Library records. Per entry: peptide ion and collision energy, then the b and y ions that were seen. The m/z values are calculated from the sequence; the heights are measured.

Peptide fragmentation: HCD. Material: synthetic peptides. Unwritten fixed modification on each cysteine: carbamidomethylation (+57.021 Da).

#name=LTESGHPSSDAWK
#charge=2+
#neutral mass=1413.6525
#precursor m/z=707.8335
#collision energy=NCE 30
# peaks
147.113=0.330 "y1+"
215.139=0.070 "b2+"
333.192=0.200 "y2+"
404.229=0.190 "y3+"
536.246=0.080 "y10++"
600.768=0.180 "y11++"
625.294=0.410 "b6+"
651.291=0.370 "y12++"
790.373=1.000 "y7+"
927.432=0.060 "y8+"
984.453=0.070 "y9+"
1011.438=0.240 "b10+"
1071.485=0.080 "y10+"
1082.475=0.340 "b11+"
1200.528=0.090 "y11+"
1268.554=0.210 "b12+"

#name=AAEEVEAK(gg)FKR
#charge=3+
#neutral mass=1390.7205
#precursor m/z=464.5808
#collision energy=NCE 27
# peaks
143.081=0.340 "b2+"
175.119=0.090 "y1+"
272.124=0.050 "b3+"
303.214=0.030 "y2+"
346.714=0.030 "y4++"
382.232=0.100 "y5++"
401.167=0.020 "b4+"
446.754=0.180 "y6++"
450.282=0.070 "y3+"
496.288=0.370 "y7++"
560.809=0.470 "y8++"
625.330=1.000 "y9++"
660.849=0.400 "y10++"
692.420=0.070 "y4+"
763.457=0.110 "y5+"
892.500=0.160 "y6+"
991.568=0.070 "y7+"

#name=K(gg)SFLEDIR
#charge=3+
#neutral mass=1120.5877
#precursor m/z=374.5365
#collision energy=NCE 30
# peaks
175.119=0.230 "y1+"
288.203=1.000 "y2+"
323.182=0.010 "y5++"
330.177=0.100 "b2+"
403.230=0.250 "y3+"
477.246=0.340 "b3+"
532.273=0.470 "y4+"
590.330=0.040 "b4+"
645.357=0.240 "y5+"
792.425=0.020 "y6+"
879.457=0.020 "y7+"

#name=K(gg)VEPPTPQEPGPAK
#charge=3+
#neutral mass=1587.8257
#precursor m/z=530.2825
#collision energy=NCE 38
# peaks
147.113=0.130 "y1+"
218.150=0.030 "y2+"
235.142=0.030 "y5++"
236.132=0.010 "b3++"
284.658=0.030 "b4++"
315.203=0.200 "y3+"
342.214=0.090 "b2+"
372.224=0.180 "y4+"
412.219=0.250 "y8++"
469.277=1.000 "y5+"
471.256=0.470 "b3+"
568.309=0.390 "b4+"
598.320=0.140 "y6+"
665.362=0.020 "b5+"
726.378=0.120 "y7+"
766.409=0.110 "b6+"
823.431=0.460 "y8+"
924.479=0.020 "y9+"

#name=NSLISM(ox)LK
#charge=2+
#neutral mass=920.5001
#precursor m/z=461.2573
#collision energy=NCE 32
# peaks
147.113=0.140 "y1+"
202.082=0.420 "b2+"
260.197=0.200 "y2+"
304.178=0.030 "y5++"
315.166=0.320 "b3+"
407.232=0.130 "y3+"
494.264=0.940 "y4+"
607.348=1.000 "y5+"
720.432=0.300 "y6+"
807.464=0.090 "y7+"

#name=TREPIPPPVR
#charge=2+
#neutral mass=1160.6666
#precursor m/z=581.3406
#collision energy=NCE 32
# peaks
175.119=1.000 "y1+"
258.156=0.240 "b2+"
283.176=0.190 "y5++"
347.698=0.300 "b6++"
387.199=0.430 "b3+"
396.224=0.170 "b7++"
444.751=0.070 "b8++"
468.293=0.120 "y4+"
530.817=0.120 "y9++"
565.346=0.820 "y5+"
597.336=0.660 "b5+"
694.388=0.110 "b6+"
775.482=0.890 "y7+"
791.441=0.100 "b7+"
904.525=0.450 "y8+"
987.562=0.430 "b9+"

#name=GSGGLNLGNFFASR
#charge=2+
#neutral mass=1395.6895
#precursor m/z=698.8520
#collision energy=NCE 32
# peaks
145.061=0.030 "b2+"
175.119=0.060 "y1+"
202.082=0.020 "b3+"
259.104=0.130 "b4+"
262.151=0.090 "y2+"
333.188=0.130 "y3+"
372.188=0.060 "b5+"
480.257=0.170 "y4+"
486.231=0.030 "b6+"
599.315=0.040 "b7+"
627.325=0.130 "y5+"
741.368=0.130 "y6+"
798.389=1.000 "y7+"
911.473=0.350 "y8+"
1025.516=0.460 "y9+"
1138.600=0.040 "y10+"
1195.622=0.010 "y11+"
1252.643=0.020 "y12+"

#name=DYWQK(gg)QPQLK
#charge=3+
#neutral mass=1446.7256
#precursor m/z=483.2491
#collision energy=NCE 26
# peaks
147.113=0.120 "y1+"
243.158=0.060 "y4++"
260.197=0.070 "y2+"
279.098=0.200 "b2+"
418.190=0.070 "b5++"
428.256=0.140 "y6++"
465.177=0.070 "b3+"
482.220=0.070 "b6++"
485.308=1.000 "y4+"
492.285=0.100 "y7++"
585.325=0.680 "y8++"
593.235=0.050 "b4+"
613.367=0.120 "y5+"
835.373=0.060 "b5+"
855.505=0.150 "y6+"

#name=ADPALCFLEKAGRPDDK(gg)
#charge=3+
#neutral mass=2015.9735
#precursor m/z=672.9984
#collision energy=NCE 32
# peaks
187.071=0.360 "b2+"
261.156=0.230 "y1+"
284.124=0.170 "b3+"
355.161=0.100 "b4+"
376.183=0.130 "y2+"
468.245=0.040 "b5+"
500.762=0.120 "y8++"
565.283=0.070 "y9++"
573.287=0.290 "b10++"
588.262=0.210 "y4+"
621.826=0.070 "y10++"
695.360=0.200 "y11++"
744.363=0.120 "y5+"
775.375=0.690 "y12++"
801.385=0.460 "y6+"
831.917=0.900 "y13++"
867.436=0.840 "y14++"
872.422=0.650 "y7+"
915.962=1.000 "y15++"
1000.517=0.350 "y8+"
1129.560=0.310 "y9+"
1242.644=0.160 "y10+"
1389.712=0.110 "y11+"

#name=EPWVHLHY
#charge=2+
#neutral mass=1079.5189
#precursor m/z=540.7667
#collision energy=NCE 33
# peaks
182.081=1.000 "y1+"
227.103=0.080 "b2+"
285.145=0.050 "y4++"
319.140=0.750 "y2+"
427.719=0.230 "y6++"
432.224=0.170 "y3+"
450.230=0.110 "b7++"
476.245=0.150 "y7++"
569.283=0.450 "y4+"
649.309=0.030 "b5+"
668.352=0.230 "y5+"
762.393=0.040 "b6+"
854.431=0.230 "y6+"
899.452=0.110 "b7+"

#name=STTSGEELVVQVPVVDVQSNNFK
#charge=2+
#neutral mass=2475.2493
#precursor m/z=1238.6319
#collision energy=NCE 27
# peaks
294.181=0.010 "y2+"
408.224=0.020 "y3+"
522.267=0.020 "y4+"
563.231=0.030 "b6+"
609.299=0.070 "y5+"
692.273=0.080 "b7+"
737.358=0.070 "y6+"
805.357=0.140 "b8+"
836.426=0.070 "y7+"
904.426=0.230 "b9+"
951.453=0.120 "y8+"
1003.494=0.130 "b10+"
1050.521=0.070 "y9+"
1131.553=0.130 "b11+"
1149.590=0.010 "y10+"
1230.621=0.240 "b12+"
1246.643=1.000 "y11+"
1345.711=0.220 "y12+"
1473.770=0.180 "y13+"
1572.838=0.270 "y14+"
1671.906=0.080 "y15+"
1784.990=0.020 "y16+"
1914.033=0.010 "y17+"

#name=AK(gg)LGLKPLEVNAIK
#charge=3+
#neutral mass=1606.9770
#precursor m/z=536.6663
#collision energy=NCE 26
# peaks
147.113=0.070 "y1+"
260.197=0.020 "y2+"
314.182=0.130 "b2+"
363.237=0.020 "b6++"
411.763=0.020 "b7++"
427.266=0.090 "b3+"
442.266=0.400 "y8++"
445.277=0.010 "y4+"
468.305=0.020 "b8++"
484.288=0.020 "b4+"
506.314=0.070 "y9++"
532.827=0.020 "b9++"
544.345=0.050 "y5+"
582.361=0.020 "b10++"
591.366=0.310 "y11++"
597.372=0.170 "b5+"
639.382=0.040 "b11++"
647.908=1.000 "y12++"
673.388=0.100 "y6+"
674.901=0.100 "b12++"
725.467=0.070 "b6+"
731.443=0.020 "b13++"
768.977=0.060 "y13++"
786.472=0.050 "y7+"
883.525=0.340 "y8+"